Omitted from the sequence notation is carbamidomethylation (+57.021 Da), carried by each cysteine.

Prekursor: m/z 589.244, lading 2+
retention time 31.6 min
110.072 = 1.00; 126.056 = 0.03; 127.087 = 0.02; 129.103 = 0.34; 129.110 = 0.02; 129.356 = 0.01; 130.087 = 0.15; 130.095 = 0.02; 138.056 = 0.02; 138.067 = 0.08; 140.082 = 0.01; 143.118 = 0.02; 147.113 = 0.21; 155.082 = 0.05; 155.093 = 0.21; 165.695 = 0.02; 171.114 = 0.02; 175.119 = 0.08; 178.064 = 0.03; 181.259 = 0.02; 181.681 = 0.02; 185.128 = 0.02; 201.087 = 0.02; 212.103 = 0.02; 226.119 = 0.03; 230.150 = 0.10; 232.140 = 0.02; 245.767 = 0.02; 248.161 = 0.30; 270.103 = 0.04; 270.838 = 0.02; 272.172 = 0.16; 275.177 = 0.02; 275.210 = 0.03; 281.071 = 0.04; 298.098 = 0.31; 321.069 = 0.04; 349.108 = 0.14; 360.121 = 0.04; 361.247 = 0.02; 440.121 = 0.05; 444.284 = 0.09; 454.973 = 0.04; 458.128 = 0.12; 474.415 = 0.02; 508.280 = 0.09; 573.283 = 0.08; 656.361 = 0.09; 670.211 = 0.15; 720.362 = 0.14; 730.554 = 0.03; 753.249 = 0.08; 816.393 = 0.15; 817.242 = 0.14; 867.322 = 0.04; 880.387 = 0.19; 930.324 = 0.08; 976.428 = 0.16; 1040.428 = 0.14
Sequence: HCCPDM(ox)ITK [0.99]
Modifications: oxidation on M6
Formula: C46H76N14O16S3
Theoretical neutral mass: 1176.4726 Da
Share of listed intensity explained: 75%
Source protein: Zinc finger protein 280C (ZNF280C, Q8ND82)
Protein positions: 258-266
Taxon: Homo sapiens
Residues the ladder does not order: P4-D5
Peak identities:
  110.072 H immonium
  129.103 y1-H2O
  130.087 y1-NH3
  147.113 y1
  230.150 y2-H2O
  248.161 y2
  270.103 a2
  298.098 b2
  321.069 int(CC)
  360.121 int(PDM(ox))
  361.247 y3
  440.121 b3-H2O
  444.284 y4-CH4SO
  458.128 b3
  508.280 y4
  656.361 y6-CH4SO
  670.211 b5
  720.362 y6
  753.249 b6-CH4SO
  816.393 y7-CH4SO
  817.242 b6
  880.387 y7
  930.324 b7
  976.428 y8-CH4SO
  1040.428 y8

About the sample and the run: Sample organism: Homo sapiens. Sample details: strain: HEK293T; material: cells; method: Q Exactive, data-dependent MS/MS. Protein cleavage by trypsin. Which fragmentation method? HCD.